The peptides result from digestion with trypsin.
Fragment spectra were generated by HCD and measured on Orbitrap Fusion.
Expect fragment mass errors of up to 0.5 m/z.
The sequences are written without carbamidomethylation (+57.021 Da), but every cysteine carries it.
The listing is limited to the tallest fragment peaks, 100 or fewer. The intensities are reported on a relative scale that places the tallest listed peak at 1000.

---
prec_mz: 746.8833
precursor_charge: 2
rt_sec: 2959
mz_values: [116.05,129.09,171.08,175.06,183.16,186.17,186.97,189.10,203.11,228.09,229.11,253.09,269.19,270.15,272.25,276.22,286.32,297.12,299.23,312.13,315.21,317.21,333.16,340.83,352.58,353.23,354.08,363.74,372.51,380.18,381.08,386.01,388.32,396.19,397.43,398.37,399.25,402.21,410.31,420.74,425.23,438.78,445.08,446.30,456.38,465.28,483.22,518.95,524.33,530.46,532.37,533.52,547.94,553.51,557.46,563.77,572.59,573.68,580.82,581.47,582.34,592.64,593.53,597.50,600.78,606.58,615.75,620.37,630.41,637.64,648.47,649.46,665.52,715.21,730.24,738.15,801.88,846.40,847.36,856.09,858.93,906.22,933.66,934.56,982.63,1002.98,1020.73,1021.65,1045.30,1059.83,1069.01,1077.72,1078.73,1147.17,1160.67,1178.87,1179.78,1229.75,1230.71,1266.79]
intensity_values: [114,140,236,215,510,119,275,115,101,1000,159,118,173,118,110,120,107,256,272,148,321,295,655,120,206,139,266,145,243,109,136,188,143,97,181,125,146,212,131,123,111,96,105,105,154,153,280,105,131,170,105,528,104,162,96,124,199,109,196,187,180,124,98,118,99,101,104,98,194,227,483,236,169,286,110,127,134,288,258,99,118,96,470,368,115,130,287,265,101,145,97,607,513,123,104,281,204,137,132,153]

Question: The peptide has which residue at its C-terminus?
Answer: Residue: arginine (R).

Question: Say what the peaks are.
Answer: y1+ +R at 175.06, y2+ +T at 276.22, y3+ +G at 333.16, y4+ +L at 446.30, y5+ +S at 533.52, y6+ +D at 648.47, y9+ +SVV at 933.66, y10+ +S at 1020.73, y11+ +G at 1077.72, y12+ +T at 1178.87, b2+ +GA at 129.09, b3+ +V at 228.09, b4+ +S at 315.21, b13+ at 1160.67, a5+ at 388.32, a7+ at 532.37, precursor-H2O++ at 738.15, y6+ 13C at 649.46, y11+ 13C at 1078.73, y12+ 13C at 1179.78

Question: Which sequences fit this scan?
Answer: GAVSTGSSVVDSLGTR (high, 99%)

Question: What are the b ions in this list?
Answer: b2, b3, b4 and b13.

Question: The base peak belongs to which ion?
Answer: m/z 228.09 = b3+; the first 3 residues (GAV), charge 1+.

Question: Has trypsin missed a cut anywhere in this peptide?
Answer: None were missed.

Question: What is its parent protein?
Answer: Chemotaxis protein (KEC54_14900, A0AAX3WB34), residues 256 to 271; number of other genes with the same peptide: 1.